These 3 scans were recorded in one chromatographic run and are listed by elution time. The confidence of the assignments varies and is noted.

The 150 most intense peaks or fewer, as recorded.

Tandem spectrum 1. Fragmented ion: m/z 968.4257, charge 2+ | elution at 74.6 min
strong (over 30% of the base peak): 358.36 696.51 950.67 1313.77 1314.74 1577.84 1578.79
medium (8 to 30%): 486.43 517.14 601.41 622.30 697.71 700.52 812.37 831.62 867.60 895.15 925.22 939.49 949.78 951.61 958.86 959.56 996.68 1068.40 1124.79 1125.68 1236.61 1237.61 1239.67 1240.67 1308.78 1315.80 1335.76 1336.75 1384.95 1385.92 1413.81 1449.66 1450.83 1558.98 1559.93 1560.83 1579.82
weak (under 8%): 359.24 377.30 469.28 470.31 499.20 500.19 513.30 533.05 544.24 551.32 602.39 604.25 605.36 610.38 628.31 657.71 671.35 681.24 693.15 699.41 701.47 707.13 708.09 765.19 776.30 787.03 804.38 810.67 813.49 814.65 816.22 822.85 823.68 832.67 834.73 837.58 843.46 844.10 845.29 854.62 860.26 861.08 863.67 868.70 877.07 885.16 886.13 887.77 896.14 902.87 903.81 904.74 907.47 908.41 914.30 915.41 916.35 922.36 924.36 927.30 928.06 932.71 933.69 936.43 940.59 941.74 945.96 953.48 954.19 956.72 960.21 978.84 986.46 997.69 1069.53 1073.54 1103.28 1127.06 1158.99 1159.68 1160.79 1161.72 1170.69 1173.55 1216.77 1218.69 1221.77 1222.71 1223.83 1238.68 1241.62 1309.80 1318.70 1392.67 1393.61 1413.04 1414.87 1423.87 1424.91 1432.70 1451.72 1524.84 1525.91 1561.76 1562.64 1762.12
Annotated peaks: y9+ at 950.67, y6+ at 601.41, b12+ at 1335.76, parent-H2O++ at 959.56, y10+ at 1124.79, y11+ at 1237.61, y9+ M+1 at 951.61, y12+ at 1308.78, y15++ at 831.62, y7+ at 700.52, b11+ at 1236.61, b8+ at 812.37, b12+ M+1 at 1336.75, y10+ M+1 at 1125.68, y8+ at 863.67, y9-H2O+ at 932.71, b13+ at 1392.67, b7+ at 699.41, y13+ at 1423.87, b8+ M+1 at 813.49, y12+ M+1 at 1309.80, b10+ at 1073.54, b11-H2O+ at 1218.69, y6+ M+1 at 602.39, y11+ M+1 at 1238.68, b13+ M+1 at 1393.61, y13+ M+1 at 1424.91, y7+ M+1 at 701.47, b6+ at 628.31, b5+ at 513.30, b6-H2O+ at 610.38, y14+ at 1524.84, b9+ at 986.46, a7+ at 671.35
Leading candidate: GGC(+57.02)HTDALC(+71.04)SYVGPGQSR
Estimated confidence: 0.75

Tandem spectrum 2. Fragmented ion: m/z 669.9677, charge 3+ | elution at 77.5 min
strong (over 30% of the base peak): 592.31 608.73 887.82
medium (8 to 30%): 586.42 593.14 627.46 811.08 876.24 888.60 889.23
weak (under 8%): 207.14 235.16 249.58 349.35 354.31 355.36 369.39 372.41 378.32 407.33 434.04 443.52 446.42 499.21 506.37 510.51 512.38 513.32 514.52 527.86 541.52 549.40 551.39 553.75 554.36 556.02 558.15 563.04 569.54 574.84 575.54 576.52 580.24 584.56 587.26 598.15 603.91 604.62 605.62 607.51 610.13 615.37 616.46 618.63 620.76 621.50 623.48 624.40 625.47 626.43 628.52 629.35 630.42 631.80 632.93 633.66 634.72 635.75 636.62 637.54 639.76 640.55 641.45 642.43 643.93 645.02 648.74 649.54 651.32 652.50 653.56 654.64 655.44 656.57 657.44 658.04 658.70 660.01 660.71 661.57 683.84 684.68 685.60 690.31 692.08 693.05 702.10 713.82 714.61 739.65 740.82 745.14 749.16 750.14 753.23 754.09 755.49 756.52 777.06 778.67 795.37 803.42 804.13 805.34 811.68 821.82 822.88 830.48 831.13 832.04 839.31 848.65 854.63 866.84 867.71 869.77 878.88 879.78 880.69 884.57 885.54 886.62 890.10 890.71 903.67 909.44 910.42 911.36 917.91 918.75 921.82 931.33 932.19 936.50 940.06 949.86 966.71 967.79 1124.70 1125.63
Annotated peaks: y9++ or y15+++ at 592.31, y15++ at 887.82, y15-H2O+++ or y15-NH3+++ at 586.42, b12++ at 627.46, y11++ at 684.68, y5+ at 755.49, b13++ at 692.08, y4+ at 626.43, y6+ at 884.57, y3+ at 512.38, b11++ at 563.04, b14++ at 749.16, b2+ at 235.16, b6+ at 641.45, y2+ at 349.35, y5+ M+1 at 756.52, y6+ M+1 at 885.54, b6+ M+1 at 642.43, y3+ M+1 at 513.32
Leading candidate: FSPATHPSEGLEENYC(+57.02)R(+14.02)
Estimated confidence: 0.90
Precursor mass error: +1.0 ppm
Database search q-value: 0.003

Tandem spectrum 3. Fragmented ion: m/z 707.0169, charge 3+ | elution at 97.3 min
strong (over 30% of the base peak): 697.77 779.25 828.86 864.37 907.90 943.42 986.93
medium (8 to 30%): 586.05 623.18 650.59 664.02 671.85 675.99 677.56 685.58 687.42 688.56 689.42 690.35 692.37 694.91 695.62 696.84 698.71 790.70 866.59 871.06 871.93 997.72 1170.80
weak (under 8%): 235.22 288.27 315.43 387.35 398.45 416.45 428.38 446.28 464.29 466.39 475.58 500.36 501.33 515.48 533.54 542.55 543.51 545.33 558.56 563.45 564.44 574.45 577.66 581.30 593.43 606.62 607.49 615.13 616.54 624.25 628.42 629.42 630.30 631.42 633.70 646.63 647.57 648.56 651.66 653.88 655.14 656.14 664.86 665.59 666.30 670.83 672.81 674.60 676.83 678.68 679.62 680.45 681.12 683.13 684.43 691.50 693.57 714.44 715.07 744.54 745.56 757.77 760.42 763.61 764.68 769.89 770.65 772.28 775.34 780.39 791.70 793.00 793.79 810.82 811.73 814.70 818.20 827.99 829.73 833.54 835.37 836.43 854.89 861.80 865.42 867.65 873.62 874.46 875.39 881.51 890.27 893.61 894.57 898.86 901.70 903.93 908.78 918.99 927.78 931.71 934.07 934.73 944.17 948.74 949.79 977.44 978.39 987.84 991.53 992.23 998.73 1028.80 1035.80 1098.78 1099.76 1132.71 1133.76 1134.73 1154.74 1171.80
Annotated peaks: b19++ at 943.42, b16++ at 779.25, b20++ at 986.93, b12++ at 586.05, y16++ at 866.59, y13-H2O++ at 671.85, b12+ at 1170.80, b12+ M+1 at 1171.80
Leading candidate: GSGGEWKGPQVSSALN(+0.98)LDTSK
Estimated confidence: 0.75
Competing matches: GSGGEWKGPQ(+0.98)VSSALNLDTSK (0.20)
The peaks do not settle the modification site.

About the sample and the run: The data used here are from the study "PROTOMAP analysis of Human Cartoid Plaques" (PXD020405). The analysed material came from Homo sapiens. Experimental condition: material: carotid atherosclerotic plaque tissue; clinical group: carotid atherosclerosis; method: SDS-PAGE in-gel tryptic digest, label-free LC-MS/MS; fraction: gel band 2. Cleavage enzyme: trypsin. The technique used to fragment the peptides was CID. Expect fragment mass errors of up to 0.5 m/z.